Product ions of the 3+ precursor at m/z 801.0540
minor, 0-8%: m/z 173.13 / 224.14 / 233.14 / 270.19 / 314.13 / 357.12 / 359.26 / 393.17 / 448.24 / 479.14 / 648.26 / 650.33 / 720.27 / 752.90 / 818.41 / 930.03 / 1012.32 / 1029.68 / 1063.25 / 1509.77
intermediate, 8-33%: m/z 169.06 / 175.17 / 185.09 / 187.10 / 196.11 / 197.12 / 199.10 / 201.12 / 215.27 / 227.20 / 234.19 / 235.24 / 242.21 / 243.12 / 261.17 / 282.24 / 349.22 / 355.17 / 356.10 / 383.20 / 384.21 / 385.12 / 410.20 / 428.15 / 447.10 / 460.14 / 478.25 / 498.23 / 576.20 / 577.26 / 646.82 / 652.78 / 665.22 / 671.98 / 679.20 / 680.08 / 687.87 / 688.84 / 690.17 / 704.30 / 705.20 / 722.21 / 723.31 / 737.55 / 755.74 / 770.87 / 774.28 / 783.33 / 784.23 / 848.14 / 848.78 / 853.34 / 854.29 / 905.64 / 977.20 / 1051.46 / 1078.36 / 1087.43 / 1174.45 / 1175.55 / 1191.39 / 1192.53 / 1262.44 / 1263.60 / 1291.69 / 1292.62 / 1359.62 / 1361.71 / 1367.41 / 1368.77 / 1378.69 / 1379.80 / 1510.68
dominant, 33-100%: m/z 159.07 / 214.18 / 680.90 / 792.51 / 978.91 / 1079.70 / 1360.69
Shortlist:
#1 SVTGTPYWMSPEVISGEGYGRK, 90%
PTMs: none
Molecular formula: C107H161N27O34S
Monoisotopic mass: 2400.1420 Da
Explained intensity: 23%
Backbone bonds with an ion: 11 of 21
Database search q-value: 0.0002
Neutral mass: 2400.140 Da
Peak labels: 355.17 -> y6++, 853.34 -> y8, 1291.69 -> y12, 1378.69 -> y13, 690.17 -> y13++, 1509.77 -> y14, 755.74 -> y14++, 848.78 -> y15++, 930.03 -> y16++, 978.91 -> y17++, 187.10 -> b2, 173.13 -> b4++, 818.41 -> b15++, 169.06 -> b2-H2O, 270.19 -> b3-H2O, 428.15 -> b5-H2O, 1012.32 -> b19-H2O++, 646.82 -> y12++ or y17-H2O+++, 159.07 -> W immonium, 854.29 -> y8 13C

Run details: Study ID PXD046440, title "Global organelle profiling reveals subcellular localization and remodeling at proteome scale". The study's record names Homo sapiens and Human coronavirus OC43. The study maps the subcellular location of human proteins by immuno-capture of organelles and subcellular structures from HEK293 cells carrying CRISPR-introduced endogenous tags, followed by mass spectrometry. It also profiles how protein localization changes after infection with coronavirus OC43. A centrifugation-based nuclear/organelle/cytosol fractionation complements the immunoprecipitations. Experimental condition: strain: HEK293; material: cells. The digest was prepared with trypsin. Mass spectrometer Orbitrap Fusion Lumos, fragmentation HCD. Fragment masses are of low resolution, good to about 0.5 m/z.